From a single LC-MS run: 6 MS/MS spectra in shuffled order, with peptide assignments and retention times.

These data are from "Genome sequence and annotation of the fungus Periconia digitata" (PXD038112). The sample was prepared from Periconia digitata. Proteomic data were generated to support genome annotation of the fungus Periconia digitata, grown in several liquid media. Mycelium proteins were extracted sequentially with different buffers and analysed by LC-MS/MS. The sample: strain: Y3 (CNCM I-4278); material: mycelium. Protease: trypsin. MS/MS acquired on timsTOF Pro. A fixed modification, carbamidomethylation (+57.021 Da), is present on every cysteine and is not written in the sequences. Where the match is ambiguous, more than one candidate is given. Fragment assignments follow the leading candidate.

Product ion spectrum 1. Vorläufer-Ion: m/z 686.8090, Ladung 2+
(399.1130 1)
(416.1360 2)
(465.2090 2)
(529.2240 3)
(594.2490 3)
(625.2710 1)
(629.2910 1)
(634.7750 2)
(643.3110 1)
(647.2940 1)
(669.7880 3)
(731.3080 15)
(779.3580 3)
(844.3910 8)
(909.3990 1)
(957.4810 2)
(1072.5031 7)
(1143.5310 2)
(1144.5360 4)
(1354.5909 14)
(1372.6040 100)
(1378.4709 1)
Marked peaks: 465.2090 -> y4; 594.2490 -> y5 +E; 731.3080 -> y6 +H; 844.3910 -> y7 +I; 957.4810 -> y8 +L; 1072.5031 -> y9 +D; 1143.5310 -> y10 +A; 629.2910 -> y11++ +N; 416.1360 -> b4; 529.2240 -> b5 +L; 779.3580 -> b7 +IH; 399.1130 -> b4-NH3; 625.2710 -> b6-NH3; 1372.6040 -> prec
Possible peptides:
1. DNADLIHEACSK | confident
Elution time: 15.0 minutes

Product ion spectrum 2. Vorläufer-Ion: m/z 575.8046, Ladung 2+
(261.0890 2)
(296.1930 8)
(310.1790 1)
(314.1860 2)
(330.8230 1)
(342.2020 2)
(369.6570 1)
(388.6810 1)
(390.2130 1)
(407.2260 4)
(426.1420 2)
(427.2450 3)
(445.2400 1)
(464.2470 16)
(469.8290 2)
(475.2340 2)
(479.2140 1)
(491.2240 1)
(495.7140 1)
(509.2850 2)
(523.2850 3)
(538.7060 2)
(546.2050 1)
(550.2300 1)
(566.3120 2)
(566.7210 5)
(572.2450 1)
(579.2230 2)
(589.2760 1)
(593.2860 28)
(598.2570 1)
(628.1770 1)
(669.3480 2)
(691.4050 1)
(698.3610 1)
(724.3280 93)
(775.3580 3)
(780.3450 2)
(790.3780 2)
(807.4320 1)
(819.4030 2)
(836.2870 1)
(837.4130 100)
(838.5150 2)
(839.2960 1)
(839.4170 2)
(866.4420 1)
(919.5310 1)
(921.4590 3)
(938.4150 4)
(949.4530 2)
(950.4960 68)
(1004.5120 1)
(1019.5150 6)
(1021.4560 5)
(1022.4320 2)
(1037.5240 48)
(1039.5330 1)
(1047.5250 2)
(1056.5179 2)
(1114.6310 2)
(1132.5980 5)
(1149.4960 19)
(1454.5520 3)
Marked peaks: 407.2260 -> y3 +PYK; 464.2470 -> y4 +G; 593.2860 -> y5 +E; 724.3280 -> y6 +M; 837.4130 -> y7 +L; 950.4960 -> y8 +I; 1037.5240 -> y9 +S; 1004.5120 -> b9; 819.4030 -> y7-H2O; 1019.5150 -> y9-H2O; 296.1930 -> b3-H2O; 261.0890 -> internal ME
Possible peptides:
1. LSILMEGPYK | confident
Elution time: 30.3 minutes

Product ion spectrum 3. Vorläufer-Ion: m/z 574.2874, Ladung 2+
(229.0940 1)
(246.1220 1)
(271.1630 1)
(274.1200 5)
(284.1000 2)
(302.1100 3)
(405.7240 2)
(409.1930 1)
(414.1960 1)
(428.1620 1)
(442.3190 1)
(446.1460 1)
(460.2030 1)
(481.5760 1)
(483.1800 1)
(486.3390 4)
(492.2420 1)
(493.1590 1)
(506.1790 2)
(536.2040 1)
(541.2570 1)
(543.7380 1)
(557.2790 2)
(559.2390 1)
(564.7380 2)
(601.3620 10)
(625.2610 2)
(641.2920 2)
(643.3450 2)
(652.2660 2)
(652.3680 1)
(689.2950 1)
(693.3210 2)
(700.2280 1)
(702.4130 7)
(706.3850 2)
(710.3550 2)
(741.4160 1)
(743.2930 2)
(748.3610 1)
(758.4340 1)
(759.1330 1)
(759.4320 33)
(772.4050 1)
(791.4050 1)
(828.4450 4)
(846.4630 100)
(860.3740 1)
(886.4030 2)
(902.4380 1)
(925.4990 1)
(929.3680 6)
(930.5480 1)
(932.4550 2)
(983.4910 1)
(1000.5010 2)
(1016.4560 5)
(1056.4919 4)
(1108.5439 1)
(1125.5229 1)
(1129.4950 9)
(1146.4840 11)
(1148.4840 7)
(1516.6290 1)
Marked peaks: 486.3390 -> y4; 601.3620 -> y5 +D; 702.4130 -> y6 +T; 759.4320 -> y7 +G; 846.4630 -> y8 +S; 302.1100 -> b2 +DW; 860.3740 -> b8; 741.4160 -> y7-H2O; 828.4450 -> y8-H2O; 284.1000 -> b2-H2O; 428.1620 -> b4-H2O; 743.2930 -> b7-H2O; 274.1200 -> a2
Possible peptides:
1. DWSGTDVVLR | confident
Elution time: 29.7 minutes

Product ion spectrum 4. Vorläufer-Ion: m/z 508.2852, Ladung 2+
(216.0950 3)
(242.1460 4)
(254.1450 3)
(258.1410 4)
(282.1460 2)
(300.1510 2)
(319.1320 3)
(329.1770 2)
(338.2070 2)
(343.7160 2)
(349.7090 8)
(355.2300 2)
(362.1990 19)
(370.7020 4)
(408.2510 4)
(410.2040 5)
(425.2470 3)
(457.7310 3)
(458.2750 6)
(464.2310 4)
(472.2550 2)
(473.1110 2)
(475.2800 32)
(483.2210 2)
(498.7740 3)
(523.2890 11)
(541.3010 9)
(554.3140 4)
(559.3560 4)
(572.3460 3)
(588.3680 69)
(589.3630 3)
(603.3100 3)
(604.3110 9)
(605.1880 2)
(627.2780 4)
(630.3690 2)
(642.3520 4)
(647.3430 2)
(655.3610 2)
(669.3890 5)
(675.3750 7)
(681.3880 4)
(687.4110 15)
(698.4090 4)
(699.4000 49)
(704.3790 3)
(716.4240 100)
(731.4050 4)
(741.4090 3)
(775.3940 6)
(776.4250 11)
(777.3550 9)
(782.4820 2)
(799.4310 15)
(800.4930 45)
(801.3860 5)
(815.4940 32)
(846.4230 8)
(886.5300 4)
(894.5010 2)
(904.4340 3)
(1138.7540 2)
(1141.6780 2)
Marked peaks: 362.1990 -> y3 +SQK; 475.2800 -> y4 +I; 588.3680 -> y5 +I; 716.4240 -> y6 +Q; 815.4940 -> y7 +V; 408.2510 -> y7++; 886.5300 -> y8 +A; 300.1510 -> b3 +EAV; 541.3010 -> b5 +QI; 741.4090 -> b7 +IS; 258.1410 -> y2-NH3; 698.4090 -> y6-H2O; 699.4000 -> y6-NH3; 349.7090 -> y6-H2O++; 282.1460 -> b3-H2O; 410.2040 -> b4-H2O; 523.2890 -> b5-H2O; 216.0950 -> internal SQ; 242.1460 -> internal QI; 329.1770 -> internal ISQ; 355.2300 -> internal QII
Possible peptides:
1. EAVQIISQK | confident
Elution time: 15.4 minutes

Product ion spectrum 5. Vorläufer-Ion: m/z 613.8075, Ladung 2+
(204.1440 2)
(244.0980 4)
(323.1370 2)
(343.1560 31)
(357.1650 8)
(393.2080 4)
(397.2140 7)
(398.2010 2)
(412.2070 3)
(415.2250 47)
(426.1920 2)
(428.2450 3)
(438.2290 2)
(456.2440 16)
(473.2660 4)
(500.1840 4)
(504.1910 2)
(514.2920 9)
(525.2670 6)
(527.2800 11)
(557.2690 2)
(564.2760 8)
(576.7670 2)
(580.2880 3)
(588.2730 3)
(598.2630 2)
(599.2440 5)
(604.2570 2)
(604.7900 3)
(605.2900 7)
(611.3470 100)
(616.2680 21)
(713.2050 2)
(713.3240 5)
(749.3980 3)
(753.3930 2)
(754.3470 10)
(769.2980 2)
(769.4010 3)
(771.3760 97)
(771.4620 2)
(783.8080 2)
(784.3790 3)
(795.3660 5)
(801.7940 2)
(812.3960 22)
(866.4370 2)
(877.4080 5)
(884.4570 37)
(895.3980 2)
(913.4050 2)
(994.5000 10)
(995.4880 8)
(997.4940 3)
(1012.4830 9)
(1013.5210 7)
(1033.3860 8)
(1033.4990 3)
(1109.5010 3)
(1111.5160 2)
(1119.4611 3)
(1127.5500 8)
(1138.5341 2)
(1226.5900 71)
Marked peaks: 415.2250 -> y4; 514.2920 -> y5 +V; 611.3470 -> y6 +P; 771.3760 -> y7 +C; 884.4570 -> y8 +L; 1127.5500 -> y10 +DQ; 564.2760 -> y10++; 343.1560 -> b3 +VDQ; 456.2440 -> b4 +L; 616.2680 -> b5 +C; 713.3240 -> b6 +P; 812.3960 -> b7 +V; 397.2140 -> y4-H2O; 398.2010 -> y4-NH3; 754.3470 -> y7-NH3; 995.4880 -> y9-NH3; 438.2290 -> b4-H2O; 598.2630 -> b5-H2O; 599.2440 -> b5-NH3; 795.3660 -> b7-NH3; 428.2450 -> a4; 588.2730 -> a5; 605.2900 -> prec-NH3++
Possible peptides:
1. VDQLCPVPNGK | confident
Elution time: 15.6 minutes

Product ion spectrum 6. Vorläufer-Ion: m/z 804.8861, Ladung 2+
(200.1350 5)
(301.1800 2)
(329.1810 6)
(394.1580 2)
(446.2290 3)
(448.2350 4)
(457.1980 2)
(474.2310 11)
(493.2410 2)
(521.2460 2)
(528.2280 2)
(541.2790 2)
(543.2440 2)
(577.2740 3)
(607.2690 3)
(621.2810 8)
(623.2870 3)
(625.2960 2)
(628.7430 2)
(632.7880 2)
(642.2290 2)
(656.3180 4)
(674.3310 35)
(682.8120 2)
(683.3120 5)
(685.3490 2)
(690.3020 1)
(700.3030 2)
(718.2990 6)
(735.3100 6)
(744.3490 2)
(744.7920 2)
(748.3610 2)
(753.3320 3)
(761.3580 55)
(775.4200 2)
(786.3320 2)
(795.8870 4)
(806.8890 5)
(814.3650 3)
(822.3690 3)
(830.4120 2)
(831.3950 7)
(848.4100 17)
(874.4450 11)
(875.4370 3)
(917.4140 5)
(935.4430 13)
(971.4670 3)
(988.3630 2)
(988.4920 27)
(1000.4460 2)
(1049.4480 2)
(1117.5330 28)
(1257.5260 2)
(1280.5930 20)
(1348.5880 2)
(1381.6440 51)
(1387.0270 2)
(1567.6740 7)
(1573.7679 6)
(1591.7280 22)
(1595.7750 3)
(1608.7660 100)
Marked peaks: 448.2350 -> y4; 577.2740 -> y5 +E; 674.3310 -> y6 +P; 761.3580 -> y7 +S; 874.4450 -> y8 +L; 988.4920 -> y9 +N; 1117.5330 -> y10 +E; 1280.5930 -> y11 +Y; 1381.6440 -> y12 +T; 329.1810 -> b3 +NIT; 621.2810 -> b5 +YE; 848.4100 -> b7 +NL; 935.4430 -> b8 +S; 656.3180 -> y6-H2O; 744.3490 -> y7-NH3; 971.4670 -> y9-NH3; 682.8120 -> y12-NH3++; 474.2310 -> b4-H2O; 718.2990 -> b6-NH3; 830.4120 -> b7-H2O; 831.3950 -> b7-NH3; 917.4140 -> b8-H2O; 200.1350 -> a2; 301.1800 -> a3; 795.8870 -> prec-H2O++; 1608.7660 -> prec; 394.1580 -> internal TYE; 528.2280 -> internal PEDVS
Possible peptides:
1. NITYENLSPEDVSK | confident
Elution time: 26.0 minutes